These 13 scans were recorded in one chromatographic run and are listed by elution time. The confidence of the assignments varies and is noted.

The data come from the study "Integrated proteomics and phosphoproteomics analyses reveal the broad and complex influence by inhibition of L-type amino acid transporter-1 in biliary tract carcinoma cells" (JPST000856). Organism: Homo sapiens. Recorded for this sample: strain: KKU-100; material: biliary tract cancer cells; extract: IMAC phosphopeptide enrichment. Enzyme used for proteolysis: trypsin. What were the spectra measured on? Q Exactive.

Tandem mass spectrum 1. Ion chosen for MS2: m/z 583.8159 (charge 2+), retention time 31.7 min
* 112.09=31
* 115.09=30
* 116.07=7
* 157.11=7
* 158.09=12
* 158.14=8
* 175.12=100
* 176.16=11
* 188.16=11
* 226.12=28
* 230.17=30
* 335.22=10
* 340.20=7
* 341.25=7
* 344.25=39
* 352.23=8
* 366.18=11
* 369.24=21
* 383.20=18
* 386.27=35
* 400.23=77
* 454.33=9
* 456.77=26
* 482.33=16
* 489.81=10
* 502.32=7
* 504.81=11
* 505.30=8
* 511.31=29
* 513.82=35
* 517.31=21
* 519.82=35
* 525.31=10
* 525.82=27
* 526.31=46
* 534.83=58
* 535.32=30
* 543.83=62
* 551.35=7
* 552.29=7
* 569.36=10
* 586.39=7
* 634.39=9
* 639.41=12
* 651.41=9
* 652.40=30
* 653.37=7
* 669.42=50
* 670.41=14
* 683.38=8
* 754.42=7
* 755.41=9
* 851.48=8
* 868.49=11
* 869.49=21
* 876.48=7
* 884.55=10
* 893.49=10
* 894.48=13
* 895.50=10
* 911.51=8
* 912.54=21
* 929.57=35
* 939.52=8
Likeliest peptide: (tmt)-RLST(ph)PQR
Certainty: probable, 95%
Calculated mass: 1165.6172 Da
Explained intensity: 36%
Backbone bonds with an ion: 4 of 6
Observed mass: 1165.617 Da
Stretches of unproven order: L2-S3, P5-Q6
Assigned peaks:
ion	m/z
y1	175.12
y3	400.23
parent-H3PO4++	534.83
b4-H3PO4	669.42
b1	386.27
imm(R-NH3)	112.09
whole tag	230.17
y3-NH3	383.20
b2-NH3	482.33
y1-NH3	158.09
b4-H3PO4++	335.22
b3-NH3	569.36
y6-H3PO4	683.38
b3	586.39
y1-H2O	157.11

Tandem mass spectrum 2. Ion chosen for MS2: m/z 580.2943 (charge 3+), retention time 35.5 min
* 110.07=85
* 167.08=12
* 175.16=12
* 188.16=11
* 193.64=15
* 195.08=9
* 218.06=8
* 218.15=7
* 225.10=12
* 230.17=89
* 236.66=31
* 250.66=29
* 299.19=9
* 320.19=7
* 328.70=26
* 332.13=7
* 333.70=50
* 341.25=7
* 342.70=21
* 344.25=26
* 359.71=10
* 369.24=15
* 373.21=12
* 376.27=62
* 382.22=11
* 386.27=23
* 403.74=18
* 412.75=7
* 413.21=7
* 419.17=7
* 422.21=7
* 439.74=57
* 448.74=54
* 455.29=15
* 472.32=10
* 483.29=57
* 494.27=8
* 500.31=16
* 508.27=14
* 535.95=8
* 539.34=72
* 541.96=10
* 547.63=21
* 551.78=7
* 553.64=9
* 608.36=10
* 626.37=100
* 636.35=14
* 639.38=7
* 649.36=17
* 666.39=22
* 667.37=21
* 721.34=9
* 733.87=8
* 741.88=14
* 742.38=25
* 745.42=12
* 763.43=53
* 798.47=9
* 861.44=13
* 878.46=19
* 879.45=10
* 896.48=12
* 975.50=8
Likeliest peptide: (tmt)-RNPS(ph)PDHSYK(tmt)
Certainty: uncertain, 60%
Other candidates: (tmt)-RNPSPDHS(ph)YK(tmt) - uncertain, 40%
Positional isomers that this scan does not fully resolve.
Observed mass: 1737.861 Da
Assigned peaks (best match):
ion	m/z
y3	626.37
whole tag	230.17
imm(H)	110.07
y2	539.34
y1	376.27
b2-NH3	483.29
y4	763.43
b4-H3PO4++	333.70
b2++	250.66
b1	386.27
b4-H3PO4	666.39
parent-H3PO4+++	547.63
y5	878.46
b2	500.31
b1++	193.64
b7-H3PO4++	508.27
y5-NH3	861.44
y4-H2O	745.42
y4-H2O++	373.21
int. HS	225.10
y4++	382.22
y3-H2O	608.36
a2	472.32
b3++	299.19
y6	975.50
b8-H3PO4++	551.78

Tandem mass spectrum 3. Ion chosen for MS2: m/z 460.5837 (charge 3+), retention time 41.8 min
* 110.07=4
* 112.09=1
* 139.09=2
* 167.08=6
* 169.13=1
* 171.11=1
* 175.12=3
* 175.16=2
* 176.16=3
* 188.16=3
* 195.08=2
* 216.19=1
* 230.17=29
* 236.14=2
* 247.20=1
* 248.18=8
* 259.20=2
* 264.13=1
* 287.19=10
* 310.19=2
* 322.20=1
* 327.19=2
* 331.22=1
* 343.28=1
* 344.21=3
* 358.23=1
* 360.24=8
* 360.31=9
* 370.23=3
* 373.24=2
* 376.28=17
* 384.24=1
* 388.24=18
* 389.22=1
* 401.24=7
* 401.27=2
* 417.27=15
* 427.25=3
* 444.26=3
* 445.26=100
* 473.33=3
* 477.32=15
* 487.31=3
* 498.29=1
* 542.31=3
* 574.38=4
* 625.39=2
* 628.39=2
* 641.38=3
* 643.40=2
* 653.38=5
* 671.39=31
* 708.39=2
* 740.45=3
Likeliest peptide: (tmt)-GTGPPS(ph)PTK(tmt)
Certainty: secure, 99%
Calculated mass: 1378.7263 Da
Explained intensity: 65%
Backbone bonds with an ion: 7 of 8
Observed mass: 1378.729 Da
Stretches of unproven order: P5-S6
Assigned peaks:
ion	m/z
b3	445.26
whole tag	230.17
b2	388.24
y1	376.28
y2	477.32
a3	417.27
b1	287.19
a2	360.24
y3	574.38
b3-H2O	427.25
y5-H3PO4	740.45
b2-H2O	370.23
b4	542.31
y4-H3PO4	643.40
a1	259.20
b6-H3PO4	708.39
y8-H3PO4++	498.29
y4-H3PO4++	322.20

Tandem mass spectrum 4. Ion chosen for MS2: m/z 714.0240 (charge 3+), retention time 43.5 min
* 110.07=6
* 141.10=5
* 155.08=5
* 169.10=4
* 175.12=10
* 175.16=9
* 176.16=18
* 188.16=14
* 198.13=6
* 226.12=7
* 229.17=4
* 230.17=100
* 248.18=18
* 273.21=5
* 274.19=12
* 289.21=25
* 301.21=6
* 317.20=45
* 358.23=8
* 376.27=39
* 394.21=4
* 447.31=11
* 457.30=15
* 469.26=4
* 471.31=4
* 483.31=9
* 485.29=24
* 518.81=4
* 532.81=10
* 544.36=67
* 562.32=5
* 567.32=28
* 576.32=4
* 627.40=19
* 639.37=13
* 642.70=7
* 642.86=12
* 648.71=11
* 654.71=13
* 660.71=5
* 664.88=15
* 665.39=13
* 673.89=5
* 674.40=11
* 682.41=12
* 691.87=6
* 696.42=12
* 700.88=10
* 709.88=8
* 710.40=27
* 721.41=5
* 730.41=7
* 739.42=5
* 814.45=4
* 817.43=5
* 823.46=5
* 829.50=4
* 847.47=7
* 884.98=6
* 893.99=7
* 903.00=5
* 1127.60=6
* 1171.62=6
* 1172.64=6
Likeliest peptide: (tmt)-SPAPGAPTRS(ph)PST(ph)PAK(tmt)
Certainty: favoured, 80%
Other candidates: (tmt)-SPAPGAPTRSPS(ph)T(ph)PAK(tmt) - outside chance, 10%
Positional isomers that this scan does not fully resolve.
Observed mass: 2139.050 Da
Assigned peaks (best match):
ion	m/z
whole tag	230.17
y3	544.36
b1	317.20
y1	376.27
b10-H3PO4++	567.32
b6	710.40
a1	289.21
b3	485.29
y4-H3PO4	627.40
a3	457.30
b5	639.37
a6	682.41
y2	447.31
b9++	532.81
int. APG	226.12
int. PAPGA	394.21

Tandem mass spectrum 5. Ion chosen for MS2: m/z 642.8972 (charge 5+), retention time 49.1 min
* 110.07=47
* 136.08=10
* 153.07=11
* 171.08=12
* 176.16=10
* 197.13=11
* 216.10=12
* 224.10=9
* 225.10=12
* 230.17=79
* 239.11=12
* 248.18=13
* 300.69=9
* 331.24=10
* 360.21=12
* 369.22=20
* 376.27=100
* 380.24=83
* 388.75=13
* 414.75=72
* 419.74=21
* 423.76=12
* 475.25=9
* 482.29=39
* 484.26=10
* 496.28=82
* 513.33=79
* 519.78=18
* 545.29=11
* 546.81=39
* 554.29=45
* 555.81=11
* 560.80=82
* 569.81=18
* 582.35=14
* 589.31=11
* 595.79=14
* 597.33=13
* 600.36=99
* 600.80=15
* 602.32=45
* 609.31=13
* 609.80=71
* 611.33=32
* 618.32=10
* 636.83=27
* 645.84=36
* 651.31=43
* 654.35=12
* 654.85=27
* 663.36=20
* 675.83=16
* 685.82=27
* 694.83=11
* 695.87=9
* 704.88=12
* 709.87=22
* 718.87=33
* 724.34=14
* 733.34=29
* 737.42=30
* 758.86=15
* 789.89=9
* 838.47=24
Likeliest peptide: (tmt)-GK(tmt)DS(ph)YETSQLDDQS(ph)AETHSHK(tmt)
Certainty: secure, 98%
Calculated mass: 3209.4524 Da
Explained intensity: 72%
Backbone bonds with an ion: 9 of 20
Observed mass: 3209.450 Da
Stretches of unproven order: G1-D3, S4-E6, T7-S14
Assigned peaks:
ion	m/z
y1	376.27
y3	600.36
b3++	380.24
b5-H3PO4++	496.28
b6-H3PO4++	560.80
whole tag	230.17
y2	513.33
b4-H3PO4++	414.75
b6++	609.80
imm(H)	110.07
y8-H3PO4++	554.29
b7-H2O++	651.31
b9-H3PO4++	718.87
b7-H3PO4++	611.33
y4	737.42
y11-H3PO4++	733.34
b8-H3PO4++	654.85
y5	838.47
y5++	419.74
y4++	369.22
y7++	519.78
y10-H3PO4++	675.83
b9-H2O++	758.86
y3-H2O	582.35
int. TH	239.11
y4-H2O++	360.21
int. HS	225.10
int. SQ	216.10
b8-H2O++	694.83
imm(Y)	136.08
y9-H3PO4++	618.32
y6++	484.26
y6-H2O++	475.25
y12-H3PO4++	789.89
y3++	300.69

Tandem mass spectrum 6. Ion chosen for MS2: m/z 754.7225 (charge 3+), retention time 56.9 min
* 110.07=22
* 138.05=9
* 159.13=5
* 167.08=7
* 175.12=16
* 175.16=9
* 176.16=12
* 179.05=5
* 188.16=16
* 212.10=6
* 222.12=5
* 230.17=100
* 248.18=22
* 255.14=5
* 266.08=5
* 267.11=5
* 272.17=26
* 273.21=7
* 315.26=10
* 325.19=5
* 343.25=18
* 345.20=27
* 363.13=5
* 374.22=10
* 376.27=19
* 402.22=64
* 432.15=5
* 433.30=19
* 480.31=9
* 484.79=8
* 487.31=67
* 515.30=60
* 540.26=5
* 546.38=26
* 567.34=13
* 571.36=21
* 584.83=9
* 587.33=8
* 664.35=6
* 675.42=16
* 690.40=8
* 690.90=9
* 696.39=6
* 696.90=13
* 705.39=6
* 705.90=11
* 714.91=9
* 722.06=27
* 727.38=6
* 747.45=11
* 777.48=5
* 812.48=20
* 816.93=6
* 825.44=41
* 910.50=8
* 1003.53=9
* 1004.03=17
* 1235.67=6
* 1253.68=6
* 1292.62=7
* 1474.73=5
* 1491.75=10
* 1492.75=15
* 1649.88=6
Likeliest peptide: (tmt)-DGIPVS(ph)SEAERHELGK(tmt)
Certainty: uncertain, 55%
Other candidates: (tmt)-DGIPVSS(ph)EAERHELGK(tmt) - uncertain, 45%
Positional isomers that this scan does not fully resolve.
Observed mass: 2261.146 Da
Assigned peaks (best match):
ion	m/z
whole tag	230.17
a3	487.31
b2	402.22
b3	515.30
y13-H3PO4++	825.44
parent-H3PO4+++	722.06
b1	345.20
y3	546.38
imm(H)	110.07
y5	812.48
y1	376.27
y2	433.30
y4	675.42
a2	374.22
y8++	584.83
y15-H3PO4++	910.50
y6++	484.79
y13-H3PO4	1649.88
y11-H3PO4++	727.38
int. HE	267.11

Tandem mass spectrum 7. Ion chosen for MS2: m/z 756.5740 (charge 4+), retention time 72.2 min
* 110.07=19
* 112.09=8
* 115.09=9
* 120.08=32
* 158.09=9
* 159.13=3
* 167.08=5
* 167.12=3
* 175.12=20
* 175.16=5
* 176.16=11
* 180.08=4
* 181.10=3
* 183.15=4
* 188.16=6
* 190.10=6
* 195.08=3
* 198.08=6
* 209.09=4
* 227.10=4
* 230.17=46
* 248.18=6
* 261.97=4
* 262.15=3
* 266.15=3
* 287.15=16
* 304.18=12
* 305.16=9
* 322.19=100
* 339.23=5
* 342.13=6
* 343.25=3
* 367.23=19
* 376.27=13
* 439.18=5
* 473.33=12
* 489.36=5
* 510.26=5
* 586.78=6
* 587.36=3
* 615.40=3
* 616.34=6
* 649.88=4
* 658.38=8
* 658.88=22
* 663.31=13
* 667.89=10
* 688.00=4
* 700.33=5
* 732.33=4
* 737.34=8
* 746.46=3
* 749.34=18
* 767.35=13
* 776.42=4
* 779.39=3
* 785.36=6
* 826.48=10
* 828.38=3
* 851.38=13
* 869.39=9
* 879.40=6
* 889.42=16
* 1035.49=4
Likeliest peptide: (tmt)-HS(ph)SEDFRFPPEDFRHS(ph)PEDFR
Certainty: uncertain, 45%
Other candidates: (tmt)-HSS(ph)EDFRFPPEDFRHS(ph)PEDFR - uncertain, 40%
Positional isomers that this scan does not fully resolve.
Observed mass: 3022.267 Da
Assigned peaks (best match):
ion	m/z
y2	322.19
whole tag	230.17
imm(F)	120.08
y1	175.12
imm(H)	110.07
b1	367.23
y5	663.31
b5-H3PO4	767.35
y2-H2O	304.18
y7-H3PO4	869.39
y2-NH3	305.16
y1-NH3	158.09
imm(R-NH3)	112.09
int. PED	342.13
y9-H3PO4++	586.78
y14-H3PO4++	879.40
a1	339.23
int. PPED	439.18
y6-H3PO4	732.33
int. PE-H2O	209.09
int. PE	227.10
b12-H3PO4++	828.38

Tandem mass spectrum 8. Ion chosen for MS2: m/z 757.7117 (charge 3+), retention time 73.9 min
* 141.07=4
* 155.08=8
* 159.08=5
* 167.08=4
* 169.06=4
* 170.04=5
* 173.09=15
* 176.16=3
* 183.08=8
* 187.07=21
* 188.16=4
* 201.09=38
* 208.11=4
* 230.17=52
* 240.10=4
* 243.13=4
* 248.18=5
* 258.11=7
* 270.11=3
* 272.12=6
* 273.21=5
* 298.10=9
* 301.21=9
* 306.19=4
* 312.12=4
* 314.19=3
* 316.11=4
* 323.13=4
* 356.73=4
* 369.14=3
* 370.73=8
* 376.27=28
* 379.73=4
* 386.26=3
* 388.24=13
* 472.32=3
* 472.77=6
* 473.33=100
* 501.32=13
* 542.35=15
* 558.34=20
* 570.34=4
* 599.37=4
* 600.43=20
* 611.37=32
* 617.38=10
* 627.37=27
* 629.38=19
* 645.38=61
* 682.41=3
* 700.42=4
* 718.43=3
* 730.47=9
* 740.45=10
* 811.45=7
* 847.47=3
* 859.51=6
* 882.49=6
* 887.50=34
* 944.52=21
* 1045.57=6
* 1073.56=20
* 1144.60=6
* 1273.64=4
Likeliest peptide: (tmt)-ASLGSLEGEAEAEASS(ph)PK(tmt)
Certainty: probable, 95%
Calculated mass: 2270.1085 Da
Explained intensity: 78%
Backbone bonds with an ion: 12 of 17
Observed mass: 2270.113 Da
Stretches of unproven order: L6-E7, A12-S16
Assigned peaks:
ion	m/z
y2	473.33
b5	645.38
whole tag	230.17
int. EA	201.09
b7	887.50
y1	376.27
b5-H2O	627.37
int. EG	187.07
b8	944.52
b9	1073.56
b4	558.34
y4-H3PO4	629.38
int. EA-CO	173.09
y3-H3PO4	542.35
b2	388.24
b3	501.32
a5	617.38
b6-H2O	740.45
b1	301.21
int. EGE-H2O	298.10
int. EA-H2O	183.08
int. GEA	258.11
b10	1144.60
a9	1045.57
a7	859.51
int. AEA	272.12
a1	273.21
int. AS	159.08
b11	1273.64
int. LE	243.13
int. EG-H2O	169.06
int. AS-H2O	141.07
y5-H3PO4	700.42
int. EGE	316.11
int. GEA-H2O	240.10

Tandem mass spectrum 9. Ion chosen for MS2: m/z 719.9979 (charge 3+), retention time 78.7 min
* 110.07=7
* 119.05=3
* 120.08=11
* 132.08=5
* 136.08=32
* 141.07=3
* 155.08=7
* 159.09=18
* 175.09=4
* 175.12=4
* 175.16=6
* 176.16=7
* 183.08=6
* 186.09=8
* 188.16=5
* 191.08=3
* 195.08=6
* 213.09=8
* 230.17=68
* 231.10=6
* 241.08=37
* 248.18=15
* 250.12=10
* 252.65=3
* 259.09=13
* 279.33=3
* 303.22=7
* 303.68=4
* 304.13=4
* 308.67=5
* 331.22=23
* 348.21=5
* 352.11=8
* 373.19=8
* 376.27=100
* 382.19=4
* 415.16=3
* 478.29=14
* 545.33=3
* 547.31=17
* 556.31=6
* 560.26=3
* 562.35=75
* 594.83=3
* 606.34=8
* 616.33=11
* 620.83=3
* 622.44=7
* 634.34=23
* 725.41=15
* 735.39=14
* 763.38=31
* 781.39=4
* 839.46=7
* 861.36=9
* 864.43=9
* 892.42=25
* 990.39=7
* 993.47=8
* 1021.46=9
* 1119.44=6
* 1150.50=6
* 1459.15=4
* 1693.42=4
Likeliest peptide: (tmt)-TFS(ph)SEEEEANYWK(tmt)
Certainty: favoured, 80%
Other candidates: (tmt)-TFSS(ph)EEEEANYWK(tmt) - outside chance, 20%
Positional isomers that this scan does not fully resolve.
Observed mass: 2156.972 Da
Assigned peaks (best match):
ion	m/z
y1	376.27
y2	562.35
whole tag	230.17
int. EE-H2O	241.08
imm(Y)	136.08
b5-H3PO4	763.38
b6-H3PO4	892.42
b4-H3PO4	634.34
b1	331.22
imm(W)	159.09
b3-H3PO4	547.31
y3	725.41
b2	478.29
int. EE	259.09
imm(F)	120.08
b7-H3PO4	1021.46
b5	861.36
int. AN	186.09
b6	990.39
y4	839.46
a1	303.22
b8-H3PO4	1150.50
int. EE-CO	231.10
b7	1119.44
y2-NH3	545.33

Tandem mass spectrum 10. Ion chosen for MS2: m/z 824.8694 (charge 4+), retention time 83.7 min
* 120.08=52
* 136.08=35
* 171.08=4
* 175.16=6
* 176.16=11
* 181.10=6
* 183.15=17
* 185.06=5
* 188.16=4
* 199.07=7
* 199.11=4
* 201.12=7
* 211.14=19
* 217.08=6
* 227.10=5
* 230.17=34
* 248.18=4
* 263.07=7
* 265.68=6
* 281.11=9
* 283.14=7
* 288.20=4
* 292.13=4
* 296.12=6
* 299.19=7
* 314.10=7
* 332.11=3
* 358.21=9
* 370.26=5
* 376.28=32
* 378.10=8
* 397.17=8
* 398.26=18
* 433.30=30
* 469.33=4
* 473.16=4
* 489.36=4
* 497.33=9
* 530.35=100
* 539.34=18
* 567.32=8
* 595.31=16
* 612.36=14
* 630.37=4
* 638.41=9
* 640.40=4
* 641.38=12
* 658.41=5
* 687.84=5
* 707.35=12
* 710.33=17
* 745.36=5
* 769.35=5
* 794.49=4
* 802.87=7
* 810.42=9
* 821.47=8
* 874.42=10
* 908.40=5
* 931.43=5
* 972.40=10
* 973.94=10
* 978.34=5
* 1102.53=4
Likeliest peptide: (tmt)-S(ph)VVDM(ox)DLDDTDDGDDNAPLFYQPGK(tmt)
Certainty: probable, 90%
Calculated mass: 3295.4521 Da
Explained intensity: 71%
Backbone bonds with an ion: 9 of 24
Observed mass: 3295.448 Da
Stretches of unproven order: M5-D6, L7-F20
Assigned peaks:
ion	m/z
y3	530.35
imm(F)	120.08
imm(Y)	136.08
whole tag	230.17
y1	376.28
y2	433.30
int. PL	211.14
b2-H3PO4	398.26
int. PL-CO	183.15
b4	710.33
b3	595.31
b4-H3PO4	612.36
y4-NH3	641.38
b6-H3PO4	874.42
b6	972.40
int. PLF	358.21
b3-H3PO4	497.33
b1	397.17
int. DM(ox)D	378.10
y5	821.47
int. DDT-H2O	314.10
int. DT-H2O	199.07
int. DM(ox)	263.07
y3++	265.68
int. DT	217.08
b6-CH4SO	908.40
y4	658.41
b8-H3PO4	1102.53
y4-H2O	640.40
int. YQ	292.13
int. DDT	332.11

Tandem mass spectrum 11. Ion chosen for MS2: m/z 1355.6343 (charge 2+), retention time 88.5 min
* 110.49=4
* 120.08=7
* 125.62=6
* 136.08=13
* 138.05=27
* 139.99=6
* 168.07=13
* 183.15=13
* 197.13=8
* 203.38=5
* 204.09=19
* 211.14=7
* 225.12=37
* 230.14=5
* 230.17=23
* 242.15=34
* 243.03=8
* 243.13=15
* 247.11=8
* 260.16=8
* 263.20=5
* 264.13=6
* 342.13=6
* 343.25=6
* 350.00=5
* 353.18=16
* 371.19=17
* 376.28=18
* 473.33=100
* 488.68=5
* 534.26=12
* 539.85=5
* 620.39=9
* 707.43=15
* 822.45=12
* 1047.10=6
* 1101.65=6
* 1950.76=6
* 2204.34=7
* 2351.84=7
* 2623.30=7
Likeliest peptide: (ac)-SLQYGAEETPLAGS(ph)YGAADSFPK(tmt)
Certainty: uncertain, 50%
Other candidates: (ac)-SLQYGAEETPLAGSY(ph)GAADSFPK(tmt) - outside chance, 20%; (ac)-SLQYGAEET(ph)PLAGSYGAADSFPK(tmt) - outside chance, 20%
Positional isomers that this scan does not fully resolve.
Observed mass: 2709.254 Da
Assigned peaks (best match):
ion	m/z
y2	473.33
b2-H2O	225.12
int. LQ	242.15
whole tag	230.17
y1	376.28
b3	371.19
b3-H2O	353.18
y4	707.43
b2	243.13
int. PL-CO	183.15
imm(Y)	136.08
b4	534.26
y5	822.45
y3	620.39
int. PL	211.14
imm(F)	120.08

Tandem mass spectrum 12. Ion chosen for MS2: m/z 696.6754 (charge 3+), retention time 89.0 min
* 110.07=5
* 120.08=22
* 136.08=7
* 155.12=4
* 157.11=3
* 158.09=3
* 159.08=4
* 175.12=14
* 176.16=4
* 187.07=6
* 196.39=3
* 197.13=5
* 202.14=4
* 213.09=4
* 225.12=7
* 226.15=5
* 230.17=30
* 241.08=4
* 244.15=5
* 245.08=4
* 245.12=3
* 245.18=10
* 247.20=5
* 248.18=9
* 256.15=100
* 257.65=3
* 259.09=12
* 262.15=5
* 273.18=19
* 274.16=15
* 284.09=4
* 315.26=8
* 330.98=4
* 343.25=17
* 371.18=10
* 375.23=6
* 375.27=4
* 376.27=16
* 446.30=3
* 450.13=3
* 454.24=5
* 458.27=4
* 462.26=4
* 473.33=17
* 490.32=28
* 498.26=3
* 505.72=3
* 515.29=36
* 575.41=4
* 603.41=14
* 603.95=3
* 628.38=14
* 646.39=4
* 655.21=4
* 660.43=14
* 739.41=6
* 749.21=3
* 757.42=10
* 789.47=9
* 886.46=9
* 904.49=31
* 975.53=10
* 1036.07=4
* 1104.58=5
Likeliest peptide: (tmt)-IFLGEDAEEEIGT(ph)LSR
Certainty: secure, 99%
Calculated mass: 2087.0027 Da
Explained intensity: 51%
Backbone bonds with an ion: 11 of 15
Observed mass: 2087.004 Da
Stretches of unproven order: E9-T13
Assigned peaks:
ion	m/z
y5-H3PO4	515.29
b6	904.49
whole tag	230.17
b2	490.32
imm(F)	120.08
b1	343.25
b4	660.43
b3	603.41
y1	175.12
y6-H3PO4	628.38
int. EE	259.09
b7	975.53
y7-H3PO4	757.42
b5	789.47
y8-H3PO4	886.46
a1	315.26
y3	375.23
int. GE	187.07
y2	262.15
b8	1104.58
int. ED	245.08
int. EE-H2O	241.08
y4-H3PO4	458.27
int. GE-CO	159.08
a3	575.41
y2-NH3	245.12
y1-H2O	157.11
y1-NH3	158.09

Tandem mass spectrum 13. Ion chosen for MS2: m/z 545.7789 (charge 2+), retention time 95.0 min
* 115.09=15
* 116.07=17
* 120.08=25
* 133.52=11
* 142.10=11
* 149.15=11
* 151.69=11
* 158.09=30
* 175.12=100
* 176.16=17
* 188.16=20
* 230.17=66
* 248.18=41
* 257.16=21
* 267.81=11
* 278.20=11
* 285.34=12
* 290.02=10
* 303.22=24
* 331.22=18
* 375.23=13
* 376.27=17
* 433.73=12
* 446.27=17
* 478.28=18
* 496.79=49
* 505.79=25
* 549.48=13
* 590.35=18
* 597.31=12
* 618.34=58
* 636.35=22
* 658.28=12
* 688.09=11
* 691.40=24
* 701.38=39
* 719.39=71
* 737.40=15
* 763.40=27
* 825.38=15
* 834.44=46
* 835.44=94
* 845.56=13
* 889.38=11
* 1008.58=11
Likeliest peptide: (tmt)-TFS(ph)ATVR
Certainty: secure, 98%
Calculated mass: 1089.5423 Da
Explained intensity: 45%
Backbone bonds with an ion: 5 of 6
Observed mass: 1089.543 Da
Stretches of unproven order: T5-V6
Assigned peaks:
ion	m/z
y1	175.12
b5-H3PO4	719.39
whole tag	230.17
b4-H3PO4	618.34
parent-H3PO4++	496.79
y1-NH3	158.09
imm(F)	120.08
a1	303.22
y2-NH3	257.16
b1	331.22
b2	478.28
y4	446.27
y3	375.23